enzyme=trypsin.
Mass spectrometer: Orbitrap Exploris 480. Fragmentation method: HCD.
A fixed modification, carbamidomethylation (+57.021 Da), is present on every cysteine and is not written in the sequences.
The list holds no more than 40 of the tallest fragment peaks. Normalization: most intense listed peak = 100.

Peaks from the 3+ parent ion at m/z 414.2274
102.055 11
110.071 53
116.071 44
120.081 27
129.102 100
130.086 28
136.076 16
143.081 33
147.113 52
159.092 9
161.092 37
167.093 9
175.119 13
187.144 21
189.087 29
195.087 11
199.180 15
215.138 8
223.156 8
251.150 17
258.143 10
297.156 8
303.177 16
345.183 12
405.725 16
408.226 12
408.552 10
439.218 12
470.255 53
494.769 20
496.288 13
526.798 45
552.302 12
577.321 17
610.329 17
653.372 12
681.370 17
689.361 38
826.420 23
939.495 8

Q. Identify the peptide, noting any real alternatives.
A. STILHHLYEK
Confidence in the match: 99%
Lower-ranked matches: none found

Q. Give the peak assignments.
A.
ion	m/z
y1	147.11
y3	439.22
y4	552.30
y6	826.42
y7	939.50
y7^2+	470.26
y8^2+	526.80
y9^2+	577.32
b2	189.09
y1-18	129.10
y1-17	130.09
y2-18	258.14
a2	161.09
precursor-18^3+	408.23
precursor-17^3+	408.55
internal-TI-28	187.14
internal-TI	215.14
internal-LH-28	223.16
internal-LH	251.15
E immonium	102.06
H immonium	110.07
Y immonium	136.08

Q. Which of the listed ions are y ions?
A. y1, y3, y4, y6, y7, y8 and y9.

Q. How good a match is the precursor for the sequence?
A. The m/z should be 414.2277 in theory, so the error is -0.6 ppm.

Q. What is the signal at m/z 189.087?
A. m/z 189.087 is due to b2, that is, the first 2 residues (ST), charge 1+.